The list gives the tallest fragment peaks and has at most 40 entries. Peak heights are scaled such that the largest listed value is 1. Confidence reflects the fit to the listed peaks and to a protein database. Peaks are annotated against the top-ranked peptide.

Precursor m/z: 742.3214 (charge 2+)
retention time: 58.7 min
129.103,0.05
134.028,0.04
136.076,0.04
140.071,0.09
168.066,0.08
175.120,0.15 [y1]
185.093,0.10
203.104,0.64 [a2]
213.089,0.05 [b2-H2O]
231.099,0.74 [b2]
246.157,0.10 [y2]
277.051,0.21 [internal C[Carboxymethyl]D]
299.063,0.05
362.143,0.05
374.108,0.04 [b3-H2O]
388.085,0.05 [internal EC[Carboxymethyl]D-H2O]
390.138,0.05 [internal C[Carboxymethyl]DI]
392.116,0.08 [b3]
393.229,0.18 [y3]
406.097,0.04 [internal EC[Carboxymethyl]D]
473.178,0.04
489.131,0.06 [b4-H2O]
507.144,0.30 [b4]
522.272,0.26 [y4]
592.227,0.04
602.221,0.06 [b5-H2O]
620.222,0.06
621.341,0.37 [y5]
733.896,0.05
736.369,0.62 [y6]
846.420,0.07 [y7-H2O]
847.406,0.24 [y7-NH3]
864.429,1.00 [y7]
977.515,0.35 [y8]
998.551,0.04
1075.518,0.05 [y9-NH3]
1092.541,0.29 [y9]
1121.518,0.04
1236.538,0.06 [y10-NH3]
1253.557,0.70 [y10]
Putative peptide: TEC[Carboxymethyl]DIQDVEFAR, 99%
Calculated monoisotopic mass: 1482.6297 Da
Precursor error: -1.0 ppm
Explained intensity: 90%
Precursor neutral mass: 1482.628 Da

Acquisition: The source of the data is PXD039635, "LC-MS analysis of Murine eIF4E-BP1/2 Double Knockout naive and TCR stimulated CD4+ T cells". Organism: Mus musculus. Proteomes of naive CD4+ T cells from eIF4E-BP1/2 double knockout and wild type mice are compared before and after 48 h TCR stimulation. The design tests the effect of loss of the eIF4E-binding proteins and of T cell stimulation. Experimental condition: material: CD4+ T cells. For digestion, trypsin was used. The instrument in this experiment was Orbitrap Fusion.